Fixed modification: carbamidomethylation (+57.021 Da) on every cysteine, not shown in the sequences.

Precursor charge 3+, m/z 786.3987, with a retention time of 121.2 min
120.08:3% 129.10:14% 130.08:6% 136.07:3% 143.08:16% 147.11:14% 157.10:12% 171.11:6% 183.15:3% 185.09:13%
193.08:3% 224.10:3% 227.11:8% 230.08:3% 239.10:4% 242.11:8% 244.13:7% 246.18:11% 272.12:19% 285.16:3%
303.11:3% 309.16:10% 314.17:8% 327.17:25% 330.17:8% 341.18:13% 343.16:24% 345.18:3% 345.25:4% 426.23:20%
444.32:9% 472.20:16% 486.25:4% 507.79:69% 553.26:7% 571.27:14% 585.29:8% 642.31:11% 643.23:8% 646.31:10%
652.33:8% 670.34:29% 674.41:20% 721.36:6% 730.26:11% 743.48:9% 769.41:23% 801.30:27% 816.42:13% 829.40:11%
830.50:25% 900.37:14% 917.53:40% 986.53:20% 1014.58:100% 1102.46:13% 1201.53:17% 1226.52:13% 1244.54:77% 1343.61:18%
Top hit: [Carbamyl]-VTTVASHTSDSDVPSGVTEVVVK (fairly confident)
PTMs: carbamylation on the N-terminus | Elemental formula: C99H165N27O39 | Mass error: -0.6 ppm | Bonds covered: 12 of 22 | Protein match: Clusterin (CLU, P10909) | Location: 386-408 | Taxon: Homo sapiens | Order not shown by the fragments: V4-D12, G16-V17, T18-E19
Peaks accounted for:
129.10,y1-H2O
130.08,y1-NH3
143.08,b1
147.11,y1
157.10,internal GV
171.11,internal VA
185.09,internal PS
224.10,internal PSG-H2O
242.11,internal PSG
244.13,b2
246.18,y2
327.17,b3-H2O
330.17,internal VTE
341.18,internal VPSG
345.18,b3
345.25,y3
426.23,b4-H2O
444.32,y4
507.79,y10++
571.27,internal PSGVTE
674.41,y6
721.36,b7-H2O
830.50,y8
917.53,y9
1014.58,y10
1226.52,b12-H2O
1244.54,b12
1343.61,b13

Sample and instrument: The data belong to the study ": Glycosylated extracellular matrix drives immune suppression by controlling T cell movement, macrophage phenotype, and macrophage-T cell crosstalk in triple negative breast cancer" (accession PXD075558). This sample is of Homo sapiens origin. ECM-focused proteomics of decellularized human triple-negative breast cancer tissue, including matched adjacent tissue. The protein sample was treated with trypsin for digestion. The mass spectrometer used for acquisition was Q Exactive.